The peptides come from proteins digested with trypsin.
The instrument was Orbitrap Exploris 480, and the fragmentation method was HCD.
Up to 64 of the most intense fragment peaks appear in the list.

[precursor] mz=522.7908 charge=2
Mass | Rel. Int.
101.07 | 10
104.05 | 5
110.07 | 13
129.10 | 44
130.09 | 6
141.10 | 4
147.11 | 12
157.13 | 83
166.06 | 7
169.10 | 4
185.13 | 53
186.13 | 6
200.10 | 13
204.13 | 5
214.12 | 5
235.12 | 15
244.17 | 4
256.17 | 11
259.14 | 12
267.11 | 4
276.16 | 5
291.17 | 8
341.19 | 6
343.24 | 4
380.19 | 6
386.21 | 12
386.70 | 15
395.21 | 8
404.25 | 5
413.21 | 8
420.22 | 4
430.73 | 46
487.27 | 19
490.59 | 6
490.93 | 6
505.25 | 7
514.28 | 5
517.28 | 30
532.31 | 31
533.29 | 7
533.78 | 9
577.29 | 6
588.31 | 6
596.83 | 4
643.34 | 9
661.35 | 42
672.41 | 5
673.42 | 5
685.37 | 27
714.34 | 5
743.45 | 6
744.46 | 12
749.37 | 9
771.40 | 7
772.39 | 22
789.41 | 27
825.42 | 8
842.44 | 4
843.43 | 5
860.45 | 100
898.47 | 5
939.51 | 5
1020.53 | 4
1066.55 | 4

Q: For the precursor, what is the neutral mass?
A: (m/z − 1.00728) × 2 = 1043.567 Da.

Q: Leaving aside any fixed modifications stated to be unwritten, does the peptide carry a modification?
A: No, nothing to report.

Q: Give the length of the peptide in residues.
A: Peptide length = 10 residues.

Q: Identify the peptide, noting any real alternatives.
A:
  ALAQEGAKEK (confidence 99%)

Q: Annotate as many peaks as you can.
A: y8 (860.45); a2 (157.13); b2 (185.13); y8++ (430.73); y1-H2O (129.10); y6 (661.35); y5 (532.31); y7 (789.41); y7-NH3 (772.39); y9++ (487.27); y7-NH3++ (386.70); int. AQ (200.10); y1 (147.11); y7-H2O++ (386.21); b3 (256.17); immonium Q (101.07); y6-H2O (643.34); y7++ (395.21); y7-H2O (771.40); y1-NH3 (130.09); y3 (404.25); y2 (276.16); y8-H2O M+1 (843.43); b9 (898.47); y8-H2O (842.44)

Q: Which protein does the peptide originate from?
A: Desulfoferrodoxin (DEACI_0924, A0A8S0WEM5), residues 39 to 48.

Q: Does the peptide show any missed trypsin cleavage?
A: The chain stayed uncut after K8, which makes 1.